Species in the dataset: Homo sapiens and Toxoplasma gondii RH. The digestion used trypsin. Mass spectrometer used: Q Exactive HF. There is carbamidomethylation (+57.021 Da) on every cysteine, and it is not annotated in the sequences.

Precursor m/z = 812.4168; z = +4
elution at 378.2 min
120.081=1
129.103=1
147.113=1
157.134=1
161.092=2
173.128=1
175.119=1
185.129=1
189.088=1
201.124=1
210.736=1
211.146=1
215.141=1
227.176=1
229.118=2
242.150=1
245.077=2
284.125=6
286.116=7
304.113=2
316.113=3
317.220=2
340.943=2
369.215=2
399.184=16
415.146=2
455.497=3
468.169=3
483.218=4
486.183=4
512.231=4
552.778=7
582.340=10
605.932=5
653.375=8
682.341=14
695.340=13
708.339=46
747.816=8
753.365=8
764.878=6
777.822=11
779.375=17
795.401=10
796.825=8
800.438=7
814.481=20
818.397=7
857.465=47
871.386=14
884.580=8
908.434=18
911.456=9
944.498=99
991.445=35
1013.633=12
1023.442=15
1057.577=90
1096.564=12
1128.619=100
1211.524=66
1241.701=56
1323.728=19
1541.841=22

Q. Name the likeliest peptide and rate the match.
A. TSDEAPRNPQDPADIVADLLALSGFAHQAVK
Estimated probability: 99%

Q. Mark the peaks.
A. imm F (120.081), y1-H2O (129.103), y1 (147.113), int. LA-CO (157.134), a2 (161.092), int. LS-CO (173.128), int. LA (185.129), b2 (189.088), int. LS (201.124), int. LL (227.176), int. DI (229.118), int. DE (245.077), int. DPA (284.125), b3 (304.113), int. DEA (316.113), y3 (317.220), b4-H2O (415.146), b5-H2O (486.183), y5 (582.340), y6 (653.375), b14(2+) (747.816), y7 (800.438), y8 (857.465), b8 (871.386), y9 (944.498), y10 (1057.577), y11 (1128.619), b11 (1211.524), y12 (1241.701), y25(2+) (1323.728)

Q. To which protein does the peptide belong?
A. Uncharacterized protein (BN1205_029330, B9QMJ6, Toxoplasma gondii), residues 462 to 492.

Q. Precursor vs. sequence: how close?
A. The mass error is +2.0 ppm, as the calculated m/z is 812.4152.

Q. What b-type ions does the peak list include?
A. b2, b3, b8, b11 and b14.

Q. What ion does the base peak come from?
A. The ion observed at m/z 1128.619 is y11. It represents the last 11 residues (ALSGFAHQAVK), charge 1+.